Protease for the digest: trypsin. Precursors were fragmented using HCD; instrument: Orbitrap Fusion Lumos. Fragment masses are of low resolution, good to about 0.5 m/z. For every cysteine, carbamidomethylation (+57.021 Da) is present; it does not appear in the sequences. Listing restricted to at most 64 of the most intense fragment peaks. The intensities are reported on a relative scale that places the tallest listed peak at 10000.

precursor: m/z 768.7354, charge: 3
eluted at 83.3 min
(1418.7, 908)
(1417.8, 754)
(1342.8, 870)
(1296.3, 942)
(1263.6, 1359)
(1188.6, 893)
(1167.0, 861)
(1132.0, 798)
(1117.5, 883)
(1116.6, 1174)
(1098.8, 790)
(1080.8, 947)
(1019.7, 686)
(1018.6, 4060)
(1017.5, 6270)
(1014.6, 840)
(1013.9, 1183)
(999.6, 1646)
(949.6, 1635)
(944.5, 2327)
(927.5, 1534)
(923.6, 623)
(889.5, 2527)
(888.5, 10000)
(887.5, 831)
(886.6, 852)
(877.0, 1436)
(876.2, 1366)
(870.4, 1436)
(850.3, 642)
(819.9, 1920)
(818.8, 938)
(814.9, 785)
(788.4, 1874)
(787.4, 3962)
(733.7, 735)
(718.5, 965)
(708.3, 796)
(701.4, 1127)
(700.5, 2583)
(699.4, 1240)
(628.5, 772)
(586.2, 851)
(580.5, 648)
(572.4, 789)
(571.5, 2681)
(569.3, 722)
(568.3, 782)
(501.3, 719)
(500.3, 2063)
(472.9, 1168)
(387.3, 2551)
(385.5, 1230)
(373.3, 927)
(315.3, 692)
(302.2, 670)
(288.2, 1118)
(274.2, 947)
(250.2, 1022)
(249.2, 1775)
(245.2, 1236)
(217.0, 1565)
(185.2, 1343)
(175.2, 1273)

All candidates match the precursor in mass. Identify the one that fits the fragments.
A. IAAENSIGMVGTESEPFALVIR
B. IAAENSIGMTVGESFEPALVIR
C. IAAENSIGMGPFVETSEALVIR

The answer is C, IAAENSIGMGPFVETSEALVIR. b and y ions that find a matching peak: 15 for A, 14 for B and 19 for C.

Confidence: 99%
Assigned peaks: y1 175.2 | y2 288.2 | y3 387.3 | y4 500.3 | y5 571.5 | y7 787.4 | y8 888.5 | y9 1017.5 | y10 1116.6 | y11 1263.6 | y13 1417.8 | b2 185.2 | b6 586.2 | b7 699.4 | b10 944.5 | b10²⁺ 472.9 | b12 1188.6 | y9-H2O 999.6 | y10-H2O 1098.8 | b6-H2O 568.3 | b10-NH3 927.5 | b9-NH3 or y8-H2O 870.4 | y4 M+1 501.3 | y5 M+1 572.4 | y7 M+1 788.4 | y8 M+1 889.5 | y9 M+1 1018.6 | y10 M+1 1117.5